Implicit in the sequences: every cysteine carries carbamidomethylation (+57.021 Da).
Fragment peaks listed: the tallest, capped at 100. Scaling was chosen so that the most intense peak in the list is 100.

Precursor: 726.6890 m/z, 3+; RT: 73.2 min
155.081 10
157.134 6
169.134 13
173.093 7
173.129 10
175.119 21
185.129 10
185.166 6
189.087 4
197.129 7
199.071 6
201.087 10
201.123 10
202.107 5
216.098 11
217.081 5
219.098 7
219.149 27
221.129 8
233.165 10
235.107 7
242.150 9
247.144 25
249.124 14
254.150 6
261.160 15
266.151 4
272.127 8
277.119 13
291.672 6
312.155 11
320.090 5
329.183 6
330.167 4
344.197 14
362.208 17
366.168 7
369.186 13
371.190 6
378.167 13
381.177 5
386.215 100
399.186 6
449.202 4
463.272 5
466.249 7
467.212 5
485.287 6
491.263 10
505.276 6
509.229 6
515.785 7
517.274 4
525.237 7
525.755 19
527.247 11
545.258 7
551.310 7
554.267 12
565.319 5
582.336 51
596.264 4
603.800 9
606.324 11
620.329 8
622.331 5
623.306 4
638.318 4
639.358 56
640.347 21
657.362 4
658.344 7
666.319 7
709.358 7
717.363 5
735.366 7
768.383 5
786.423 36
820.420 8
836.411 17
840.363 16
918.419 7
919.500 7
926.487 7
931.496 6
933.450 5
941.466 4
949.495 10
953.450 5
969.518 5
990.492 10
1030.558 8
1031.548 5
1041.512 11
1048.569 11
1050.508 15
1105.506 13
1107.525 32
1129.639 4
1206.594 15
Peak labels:
y3: 386.215
y6: 639.358
y5: 582.336
y7: 786.423
y1: 175.119
y10: 1105.506
y3-NH3: 369.186
b3-H2O: 312.155
b5-H2O: 527.247
y10-CH4SO: 1041.512
y9: 990.492
internal VDG: 272.127
b6: 658.344
b5: 545.258
y9-CH4SO: 926.487
b4-H2O: 399.186
b2-H2O: 199.071
y4: 485.287
y5++: 291.672
internal LSQ: 329.183
internal GPV: 254.150
y6-NH3: 622.331
internal DGM(+15.99): 320.090
b7-H2O: 768.383
b2: 217.081
y8: 933.450
y5-NH3: 565.319
b3: 330.167
a2: 189.087
Ranking: {"ESLSQLQSTVDGM(+15.99)FGPVPNR": 0.99}
Formula: C92H148N26O33S | Calculated mass: 2177.0423 Da | Share of listed intensity explained: 39% | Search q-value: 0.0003 | Source protein: Insulysin (Esi_0007_0230, D8LRX2) | Measured neutral mass: 2177.045 Da | Order not shown by the fragments: E1-S2, S4-Q5, Q7-V10, P18-N19

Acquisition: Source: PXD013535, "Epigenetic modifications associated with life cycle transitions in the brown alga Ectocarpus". Sample organism: Ectocarpus siliculosus. Experimental condition: strain: Ec32; material: histones from isolated nuclei; extract: acid-extracted histones, SDS-PAGE gel band, protease digest. The enzyme used for digestion was trypsin. Spectra were acquired by HCD fragmentation; the instrument was Q Exactive HF-X.